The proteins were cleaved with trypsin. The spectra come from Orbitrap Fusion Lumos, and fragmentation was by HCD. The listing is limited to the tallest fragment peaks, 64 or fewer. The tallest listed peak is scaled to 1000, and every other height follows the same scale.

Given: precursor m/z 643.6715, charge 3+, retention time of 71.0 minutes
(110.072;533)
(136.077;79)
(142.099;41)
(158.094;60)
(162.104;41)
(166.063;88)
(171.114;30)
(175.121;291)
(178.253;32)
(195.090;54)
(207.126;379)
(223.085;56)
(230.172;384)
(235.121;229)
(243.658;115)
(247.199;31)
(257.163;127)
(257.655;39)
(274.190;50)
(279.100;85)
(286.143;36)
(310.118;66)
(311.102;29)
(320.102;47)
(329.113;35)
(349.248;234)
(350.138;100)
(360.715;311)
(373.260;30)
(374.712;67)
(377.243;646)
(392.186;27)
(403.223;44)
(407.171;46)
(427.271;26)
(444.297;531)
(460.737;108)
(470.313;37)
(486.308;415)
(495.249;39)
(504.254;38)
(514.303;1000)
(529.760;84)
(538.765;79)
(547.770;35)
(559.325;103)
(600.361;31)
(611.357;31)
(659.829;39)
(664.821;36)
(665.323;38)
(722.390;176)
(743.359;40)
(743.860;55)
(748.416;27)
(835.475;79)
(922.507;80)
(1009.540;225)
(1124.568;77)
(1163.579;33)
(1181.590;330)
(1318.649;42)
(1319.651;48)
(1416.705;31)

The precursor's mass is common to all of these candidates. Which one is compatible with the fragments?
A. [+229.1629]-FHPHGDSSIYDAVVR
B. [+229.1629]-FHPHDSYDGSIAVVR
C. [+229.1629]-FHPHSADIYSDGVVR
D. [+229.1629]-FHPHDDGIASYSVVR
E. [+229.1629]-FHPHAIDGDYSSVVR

A fits best.

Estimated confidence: firm
Marked peaks: 514.303: b2+ | 377.243: b1+ | 110.072: immonium H | 444.297: y4+ | 486.308: a2+ | 230.172: tag ion | 207.126: internal HP-CO | 1181.590: y11+ | 175.121: y1+ | 349.248: a1+ | 235.121: internal HP | 1009.540: y9+ | 722.390: y6+ | 257.163: y2-NH3+ | 460.737: b6++ | 559.325: y5+ | 350.138: internal YDA | 279.100: internal YD | 922.507: y8+ | 136.077: immonium Y | 835.475: y7+ | 538.765: b8-H2O++ | 1124.568: y10+ | 374.712: b4++ | 310.118: internal HGD | 158.094: y1-NH3+ | 743.860: b11++ isotope | 195.090: internal HG | 274.190: y2+ | 1319.651: y12+ isotope | 407.171: internal PHGD | 403.223: b5++ | 1318.649: y12+ | 743.359: b11++ | 659.829: y12++ | 495.249: b7-H2O++ | 257.655: b2++ | 504.254: b7++ | 286.143: internal DAV | 547.770: b8++ | 1163.579: y11-H2O+ | 611.357: b3+ | 373.260: y3+ | 171.114: internal AV | 392.186: internal IYD | 748.416: b4+ | 427.271: y4-NH3+